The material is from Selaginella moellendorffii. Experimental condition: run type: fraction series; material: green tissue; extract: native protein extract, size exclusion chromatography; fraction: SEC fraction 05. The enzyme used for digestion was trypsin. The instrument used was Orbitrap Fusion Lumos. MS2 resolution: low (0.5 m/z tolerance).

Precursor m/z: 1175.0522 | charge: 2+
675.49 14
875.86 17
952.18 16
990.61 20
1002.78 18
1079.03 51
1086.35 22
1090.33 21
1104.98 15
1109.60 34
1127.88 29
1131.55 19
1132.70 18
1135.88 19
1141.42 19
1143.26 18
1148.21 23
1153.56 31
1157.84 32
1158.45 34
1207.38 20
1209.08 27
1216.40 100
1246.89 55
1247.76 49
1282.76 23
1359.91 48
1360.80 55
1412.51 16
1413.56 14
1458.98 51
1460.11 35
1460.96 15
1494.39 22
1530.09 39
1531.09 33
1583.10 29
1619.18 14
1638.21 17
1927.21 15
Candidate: LEGEDYLAVIDEFM(ox)EGVFTR - 0.90
Explained intensity: 35%
Precursor neutral mass: 2348.090 Da
Peak labels: 952.18 = y16-H2O^2, 990.61 = b9, 1002.78 = y8, 1131.55 = y9, 1246.89 = y10, 1247.76 = y10 iso1, 1359.91 = y11, 1458.98 = y12, 1460.11 = y12 iso1, 1530.09 = y13, 1531.09 = y13 iso1, 1927.21 = b17